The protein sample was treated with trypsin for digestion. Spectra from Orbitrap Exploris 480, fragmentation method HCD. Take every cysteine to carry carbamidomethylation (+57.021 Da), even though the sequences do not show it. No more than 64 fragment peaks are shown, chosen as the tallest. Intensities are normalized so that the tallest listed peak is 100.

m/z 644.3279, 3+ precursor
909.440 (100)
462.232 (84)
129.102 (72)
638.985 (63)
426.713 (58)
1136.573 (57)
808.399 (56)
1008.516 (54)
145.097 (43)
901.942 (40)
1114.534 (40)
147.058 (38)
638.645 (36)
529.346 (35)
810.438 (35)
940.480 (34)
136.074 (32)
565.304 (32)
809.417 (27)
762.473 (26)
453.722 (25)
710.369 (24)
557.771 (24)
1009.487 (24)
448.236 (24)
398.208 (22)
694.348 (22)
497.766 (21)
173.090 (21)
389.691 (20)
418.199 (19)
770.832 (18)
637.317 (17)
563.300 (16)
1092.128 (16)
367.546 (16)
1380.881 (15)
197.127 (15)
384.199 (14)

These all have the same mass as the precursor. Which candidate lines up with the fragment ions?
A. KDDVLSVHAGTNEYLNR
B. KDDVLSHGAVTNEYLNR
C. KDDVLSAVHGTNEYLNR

B; KDDVLSHGAVTNEYLNR. For the b and y ions, the match counts are 6 for A, 11 for B and 6 for C.

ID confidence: very high, 99%
What each peak is:
immonium Y 136.074
b7-NH3^2 389.691
b7^2 398.208
b8-NH3^2 418.199
b8^2 426.713
b9-NH3^2 453.722
b9^2 462.232
y4 565.304
y11^2 637.317
p-NH3^3 638.645
p-NH3^3 iso1 638.985
y5 694.348
y6 808.399
y16^2 901.942
y7 909.440
y8 1008.516
y10 1136.573